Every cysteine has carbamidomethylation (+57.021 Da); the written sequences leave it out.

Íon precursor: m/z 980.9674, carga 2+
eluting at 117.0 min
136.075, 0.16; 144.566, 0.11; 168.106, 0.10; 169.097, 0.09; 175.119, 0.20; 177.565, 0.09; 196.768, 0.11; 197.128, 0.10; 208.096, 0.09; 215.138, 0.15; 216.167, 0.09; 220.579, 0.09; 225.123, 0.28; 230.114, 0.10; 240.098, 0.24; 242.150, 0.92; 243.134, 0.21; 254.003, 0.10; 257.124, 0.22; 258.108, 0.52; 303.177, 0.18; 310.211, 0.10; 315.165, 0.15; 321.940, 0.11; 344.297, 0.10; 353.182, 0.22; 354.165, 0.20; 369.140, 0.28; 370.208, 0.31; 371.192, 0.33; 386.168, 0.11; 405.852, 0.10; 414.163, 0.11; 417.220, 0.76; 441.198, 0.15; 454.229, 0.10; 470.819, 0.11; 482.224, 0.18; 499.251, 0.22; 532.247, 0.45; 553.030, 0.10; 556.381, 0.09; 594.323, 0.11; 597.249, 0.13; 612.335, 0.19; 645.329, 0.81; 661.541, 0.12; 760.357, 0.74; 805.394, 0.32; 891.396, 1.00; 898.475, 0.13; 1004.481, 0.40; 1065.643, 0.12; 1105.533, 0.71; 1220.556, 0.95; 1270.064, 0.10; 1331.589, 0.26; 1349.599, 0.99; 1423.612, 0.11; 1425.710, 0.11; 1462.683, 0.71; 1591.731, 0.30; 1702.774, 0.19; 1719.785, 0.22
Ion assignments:
175.119,y1 +R
303.177,y2 +Q
417.220,y3 +N
532.247,y4 +D
645.329,y5 +L
760.357,y6 +D
891.396,y7 +M
1004.481,y8 +L
1105.533,y9 +T
1220.556,y10 +D
1349.599,y11 +E
1462.683,y12 +L
1591.731,y13 +E
1719.785,y14 +Q
242.150,b2 +LQ
370.208,b3 +Q
499.251,b4 +E
612.335,b5 +L
1331.589,y11-H2O
225.123,b2-NH3
353.182,b3-NH3
482.224,b4-NH3
594.323,b5-H2O
197.128,int(TL-H2O)
215.138,int(TL)
230.114,int(QE-CO)
240.098,int(QE-H2O)
243.134,int(EL)
257.124,int(QQ)
258.108,int(QE)
371.192,int(QEL)
386.168,int(QQE)
Call: LQQELEDTLMDLDNQR 99%
PTMs: none; Calculated mass: 1959.9208 Da; Protein: Myosin heavy chain 11 (myh11a, A0A8C4HLP8); Taxon: Dicentrarchus labrax; Precursor neutral mass: 1959.920 Da; Residues whose order the peaks leave open: L1-Q2

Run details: The sample is from Dicentrarchus labrax. The protease here was trypsin. The instrument was Q Exactive.